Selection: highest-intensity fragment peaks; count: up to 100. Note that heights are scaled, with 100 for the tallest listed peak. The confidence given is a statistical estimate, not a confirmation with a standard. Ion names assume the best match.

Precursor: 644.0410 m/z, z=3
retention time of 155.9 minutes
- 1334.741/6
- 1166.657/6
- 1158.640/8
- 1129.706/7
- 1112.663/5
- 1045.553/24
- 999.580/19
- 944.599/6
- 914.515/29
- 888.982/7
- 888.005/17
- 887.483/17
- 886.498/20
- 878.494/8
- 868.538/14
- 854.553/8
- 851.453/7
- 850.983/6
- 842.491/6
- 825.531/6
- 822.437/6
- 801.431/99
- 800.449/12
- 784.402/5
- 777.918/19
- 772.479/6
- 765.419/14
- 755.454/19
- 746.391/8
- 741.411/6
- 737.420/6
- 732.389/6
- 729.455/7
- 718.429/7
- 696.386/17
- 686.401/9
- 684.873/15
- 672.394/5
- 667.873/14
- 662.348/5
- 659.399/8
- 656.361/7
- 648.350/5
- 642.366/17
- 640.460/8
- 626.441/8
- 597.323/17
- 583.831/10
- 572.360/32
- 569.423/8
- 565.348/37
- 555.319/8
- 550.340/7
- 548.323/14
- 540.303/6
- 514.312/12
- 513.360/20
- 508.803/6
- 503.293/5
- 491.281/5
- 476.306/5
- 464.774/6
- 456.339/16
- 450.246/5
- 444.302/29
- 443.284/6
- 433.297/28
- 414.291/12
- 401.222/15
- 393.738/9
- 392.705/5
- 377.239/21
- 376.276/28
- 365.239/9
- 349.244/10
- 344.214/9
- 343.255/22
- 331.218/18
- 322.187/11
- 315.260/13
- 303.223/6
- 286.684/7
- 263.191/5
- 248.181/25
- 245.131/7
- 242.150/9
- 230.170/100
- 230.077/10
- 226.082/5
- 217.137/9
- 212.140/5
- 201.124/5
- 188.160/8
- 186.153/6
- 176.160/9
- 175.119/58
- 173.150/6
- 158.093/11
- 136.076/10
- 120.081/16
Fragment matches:
158.093	y1-NH3
175.119	y1
230.170	tag ion
303.223	a1
331.218	b1
401.222	y3-NH3
443.284	y7++
444.302	b2
508.803	y8++
514.312	y4-NH3
565.348	y9++
572.360	b3
642.366	y5-NH3
659.399	y5
686.401	b4
755.454	y6-NH3
772.479	y6
784.402	b5-NH3
800.449	y13++
801.431	b5
868.538	y7-NH3
914.515	b6
999.580	y8-NH3
1045.553	b7
1112.663	y9-NH3
1158.640	b8
Best hit: [TMT6plex]-TIQNDIMLLQLSRR
Chance of being right: 99%
Close rivals: none
Bond coverage: 10 of 13
From protein: Cathepsin G (CTSG, P08311)
Residues: 104-117
Organism: Homo sapiens
Measured neutral mass: 1929.101 Da

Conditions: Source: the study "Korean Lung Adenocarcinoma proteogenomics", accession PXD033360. The specimen is from Homo sapiens. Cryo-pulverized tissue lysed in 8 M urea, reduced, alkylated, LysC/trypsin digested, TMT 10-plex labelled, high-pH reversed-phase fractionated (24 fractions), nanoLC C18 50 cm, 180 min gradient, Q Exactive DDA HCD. Sample details: material: lung tissue; clinical group: never-smoker lung adenocarcinoma without EGFR or ALK alteration; extract: tryptic peptides, high-pH reversed-phase fraction, global proteome; fraction: 13. Enzyme used for proteolysis: trypsin. Peptides were fragmented with HCD and the spectra were recorded on Q Exactive.